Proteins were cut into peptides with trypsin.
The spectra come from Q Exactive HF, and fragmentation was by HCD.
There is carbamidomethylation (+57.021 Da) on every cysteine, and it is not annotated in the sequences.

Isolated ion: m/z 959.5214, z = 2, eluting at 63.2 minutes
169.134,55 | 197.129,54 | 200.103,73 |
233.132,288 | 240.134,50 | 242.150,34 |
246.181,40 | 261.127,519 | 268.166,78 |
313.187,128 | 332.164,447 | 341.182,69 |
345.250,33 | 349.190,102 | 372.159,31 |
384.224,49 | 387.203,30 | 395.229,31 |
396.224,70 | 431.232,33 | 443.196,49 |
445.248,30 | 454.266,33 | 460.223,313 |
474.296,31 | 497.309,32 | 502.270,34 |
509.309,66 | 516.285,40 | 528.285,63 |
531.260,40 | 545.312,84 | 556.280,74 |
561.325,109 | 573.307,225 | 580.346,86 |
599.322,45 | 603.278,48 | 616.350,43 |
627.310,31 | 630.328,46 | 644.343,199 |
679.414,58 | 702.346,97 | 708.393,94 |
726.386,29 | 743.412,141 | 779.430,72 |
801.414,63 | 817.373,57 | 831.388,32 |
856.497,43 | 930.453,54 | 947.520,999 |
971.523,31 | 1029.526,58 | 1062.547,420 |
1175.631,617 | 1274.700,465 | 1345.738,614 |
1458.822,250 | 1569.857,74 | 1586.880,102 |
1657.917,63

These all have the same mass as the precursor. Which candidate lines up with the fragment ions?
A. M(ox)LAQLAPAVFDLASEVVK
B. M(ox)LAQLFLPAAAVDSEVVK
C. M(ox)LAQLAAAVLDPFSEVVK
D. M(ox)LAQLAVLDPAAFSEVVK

Candidate D.

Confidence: 99%
Fragment annotation:
| m/z | ion |
|---|---|
| 947.52 | y9 |
| 1175.63 | y11 |
| 1345.74 | y13 |
| 261.13 | b2 |
| 1274.70 | y12 |
| 332.16 | b3 |
| 1062.55 | y10 |
| 460.22 | b4 |
| 233.13 | a2 |
| 1458.82 | y14 |
| 573.31 | b5 |
| 644.34 | b6 |
| 743.41 | b7 |
| 313.19 | internal LAQ |
| 561.33 | y5 |
| 1586.88 | y15 |
| 708.39 | y6 |
| 580.35 | b6-CH4SO |
| 545.31 | a5 |
| 268.17 | b3-CH4SO |
| 556.28 | b5-NH3 |
| 1569.86 | y15-NH3 |
| 200.10 | internal AQ |
| 779.43 | y7 |
| 396.22 | b4-CH4SO |
| 509.31 | b5-CH4SO |
| 1657.92 | y16 |
| 679.41 | b7-CH4SO |
| 197.13 | b2-CH4SO |
| 240.13 | internal PAA |
| 443.20 | b4-NH3 |
| 384.22 | internal AQLA |
| 603.28 | internal PAAFSE |
| 616.35 | a6 |
| 856.50 | b8 |
| 246.18 | y2 |
| 242.15 | internal QL |
| 345.25 | y3 |
| 474.30 | y4 |
| 971.52 | b9 |
| 387.20 | internal PAAF |
| 726.39 | b7-NH3 |